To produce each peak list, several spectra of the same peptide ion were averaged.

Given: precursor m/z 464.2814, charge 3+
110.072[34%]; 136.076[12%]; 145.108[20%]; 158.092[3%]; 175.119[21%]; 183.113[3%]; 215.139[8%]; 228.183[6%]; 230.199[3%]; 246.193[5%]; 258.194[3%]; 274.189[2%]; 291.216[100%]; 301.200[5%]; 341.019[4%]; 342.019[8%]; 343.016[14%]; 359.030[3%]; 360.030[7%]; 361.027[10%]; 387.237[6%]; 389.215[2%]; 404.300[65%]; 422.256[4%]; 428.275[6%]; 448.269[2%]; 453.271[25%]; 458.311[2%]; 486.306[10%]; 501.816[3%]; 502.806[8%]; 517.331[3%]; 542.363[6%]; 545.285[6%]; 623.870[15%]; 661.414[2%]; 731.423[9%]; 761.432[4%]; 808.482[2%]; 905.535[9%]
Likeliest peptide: [iTRAQ4plex]-IEVPFK[iTRAQ4plex]VDR
P(correct): 99%
Modified residues: an iTRAQ 4-plex tag on the N-terminus and an iTRAQ 4-plex tag on K6 | Formula: C59[13C]6H107N15[15N]2O16 | Explained intensity: 29%
What each peak is: 175.12: y1; 389.22: y3; 661.41: y4; 808.48: y5; 905.54: y6; 453.27: y6++; 502.81: y7++; 258.19: b1; 387.24: b2; 486.31: b3; 501.82: b6++; 158.09: y1-NH3; 230.20: a1; 458.31: a3; 517.33: int(PFK[iTRAQ4plex]); 731.42: int(PFK[iTRAQ4plex]VD); 145.11: whole tag

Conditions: The sample derives from Plasmodium falciparum. Tandem mass spectra were obtained by HCD.